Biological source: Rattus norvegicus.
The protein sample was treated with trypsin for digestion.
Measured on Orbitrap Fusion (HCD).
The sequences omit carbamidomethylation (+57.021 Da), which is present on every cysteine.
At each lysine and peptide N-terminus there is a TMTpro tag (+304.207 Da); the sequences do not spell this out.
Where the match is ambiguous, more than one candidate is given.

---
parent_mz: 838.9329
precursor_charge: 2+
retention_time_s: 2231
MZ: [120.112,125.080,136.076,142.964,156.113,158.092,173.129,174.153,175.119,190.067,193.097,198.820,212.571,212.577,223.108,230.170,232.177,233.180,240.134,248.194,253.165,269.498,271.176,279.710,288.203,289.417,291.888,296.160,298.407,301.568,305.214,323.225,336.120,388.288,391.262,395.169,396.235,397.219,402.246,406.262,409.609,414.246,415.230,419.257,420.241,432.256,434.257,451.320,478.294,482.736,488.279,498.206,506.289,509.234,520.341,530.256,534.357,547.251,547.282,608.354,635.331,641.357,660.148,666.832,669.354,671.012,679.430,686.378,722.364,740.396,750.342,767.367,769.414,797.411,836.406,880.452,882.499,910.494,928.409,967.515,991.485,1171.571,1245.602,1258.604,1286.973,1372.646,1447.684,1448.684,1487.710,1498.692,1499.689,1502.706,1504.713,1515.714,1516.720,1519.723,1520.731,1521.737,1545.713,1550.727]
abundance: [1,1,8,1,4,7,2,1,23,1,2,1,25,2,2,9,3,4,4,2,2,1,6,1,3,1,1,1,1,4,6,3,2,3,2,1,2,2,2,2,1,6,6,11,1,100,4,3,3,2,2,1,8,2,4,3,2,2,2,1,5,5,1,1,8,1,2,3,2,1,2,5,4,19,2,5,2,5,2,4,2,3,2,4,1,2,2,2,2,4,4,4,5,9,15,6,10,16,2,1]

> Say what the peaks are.
136.076,Imm-Y
158.092,y1-NH3
175.119,y1
271.176,y2-NH3
288.203,y2
305.214,intact tag
336.120,int(GYD)
391.262,a1
414.246,y4-H2O
415.230,y4-NH3
419.257,b1
432.256,y4
478.294,a2
488.279,b2-H2O
506.289,b2
530.256,y5-NH3
547.282,y5
641.357,a3
669.354,b3
750.342,y7-NH3
767.367,y7
769.414,a4
797.411,b4
880.452,y8
882.499,a5
910.494,b5
967.515,b6
991.485,y9-NH3
1171.571,y10
1245.602,b8
1258.604,y11

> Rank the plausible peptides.
NSYQIGYDGSLR (99%)